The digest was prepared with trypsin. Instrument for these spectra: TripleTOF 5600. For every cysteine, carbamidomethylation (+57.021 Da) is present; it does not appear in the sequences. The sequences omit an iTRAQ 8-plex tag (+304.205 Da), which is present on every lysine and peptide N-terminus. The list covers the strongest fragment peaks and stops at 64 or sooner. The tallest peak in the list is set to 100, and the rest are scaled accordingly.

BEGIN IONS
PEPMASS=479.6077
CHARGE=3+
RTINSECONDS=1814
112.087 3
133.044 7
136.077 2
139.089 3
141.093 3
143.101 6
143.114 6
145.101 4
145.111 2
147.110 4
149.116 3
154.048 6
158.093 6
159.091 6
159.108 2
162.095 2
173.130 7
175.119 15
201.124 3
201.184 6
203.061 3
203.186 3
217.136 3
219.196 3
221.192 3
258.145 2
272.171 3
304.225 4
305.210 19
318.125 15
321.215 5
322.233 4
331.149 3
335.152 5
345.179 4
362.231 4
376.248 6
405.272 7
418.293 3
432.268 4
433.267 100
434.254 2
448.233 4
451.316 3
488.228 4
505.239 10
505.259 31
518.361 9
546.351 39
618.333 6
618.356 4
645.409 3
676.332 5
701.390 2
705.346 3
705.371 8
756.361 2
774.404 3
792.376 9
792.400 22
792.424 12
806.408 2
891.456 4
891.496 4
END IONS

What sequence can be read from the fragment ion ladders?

The neutral mass calculated from the precursor m/z 479.6077 and charge 3+ is 1435.801 Da.

y series, read from the C-terminus, beginning at water plus a proton (19.018):
y1 175.119: +156.101 = R
y2 335.152: +160.033 = C(+57.02)
y3 448.233: +113.081 = L/I
y4 505.259: +57.026 = G
y5 618.333: +113.074 = L/I
y6 705.371: +87.038 = S
y7 792.400: +87.029 = S
y8 891.456: +99.056 = V
From the last y ion to the whole peptide (MH+): 545.35 = a gap, perhaps L/I + Q, after taking off the terminal +304.21

b series read N-terminus first; origin at a proton (1.007):
b1 433.267: +432.260 = Q with the terminal +304.21
b2 546.351: +113.084 = L/I

The peptide in the match is QIVSSIGLCR, at 1435.812 Da by calculation. The mass differences alone cannot distinguish L from I.

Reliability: 99%
Peak labels: 112.09 is immonium R-NH3, 133.04 is immonium C(cam), 158.09 is y1-NH3, 173.13 is SI-CO internal, 175.12 is y1, 201.12 is SI internal, 258.15 is SIG internal, 305.21 is cleaved tag, 318.13 is y2-NH3, 335.15 is y2, 345.18 is SSIG internal, 405.27 is a1, 433.27 is b1, 448.23 is y3, 488.23 is y4-NH3, 505.26 is y4, 518.36 is a2, 546.35 is b2, 618.33 is y5, 705.37 is y6, 774.40 is y7-H2O, 792.40 is y7, 891.46 is y8